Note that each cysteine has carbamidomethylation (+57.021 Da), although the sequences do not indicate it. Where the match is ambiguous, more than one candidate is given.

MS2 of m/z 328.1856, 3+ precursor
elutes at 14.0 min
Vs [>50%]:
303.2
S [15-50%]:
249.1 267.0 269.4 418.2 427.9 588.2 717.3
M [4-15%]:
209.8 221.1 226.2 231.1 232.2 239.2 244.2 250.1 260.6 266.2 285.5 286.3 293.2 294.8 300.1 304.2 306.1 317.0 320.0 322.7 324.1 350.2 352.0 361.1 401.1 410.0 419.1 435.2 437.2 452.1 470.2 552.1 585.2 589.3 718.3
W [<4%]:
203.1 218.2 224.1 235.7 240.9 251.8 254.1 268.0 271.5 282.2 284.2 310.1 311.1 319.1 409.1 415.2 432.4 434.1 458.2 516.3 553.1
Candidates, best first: {"KHEGIDKR": 0.99}
Precursor mass error: -0.6 ppm; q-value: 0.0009; Precursor neutral mass: 981.535 Da; Order not fixed by the main ion series: K7-R8
Fragment matches: b(2)-NH3 = 249.1; y(5)++ = 294.8; y(2) = 303.2; y(6)-H2O++ = 350.2; y(3) = 418.2; y(3) iso1 = 419.1; y(7)++ = 427.9; b(4) = 452.1; y(5) = 588.2; y(5) iso1 = 589.3; y(6) = 717.3; y(6) iso1 = 718.3

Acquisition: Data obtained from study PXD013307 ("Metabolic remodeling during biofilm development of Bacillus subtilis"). Sample from Bacillus subtilis subsp. subtilis NCIB 3610 = ATCC 6051 = DSM 10. The sample: strain: NCIB 3610; material: pellicle biofilm cells; time: 28 h. Proteins were digested with trypsin. Ion dissociation was performed by HCD. Low-resolution MS/MS; allow 0.5 m/z on fragment masses.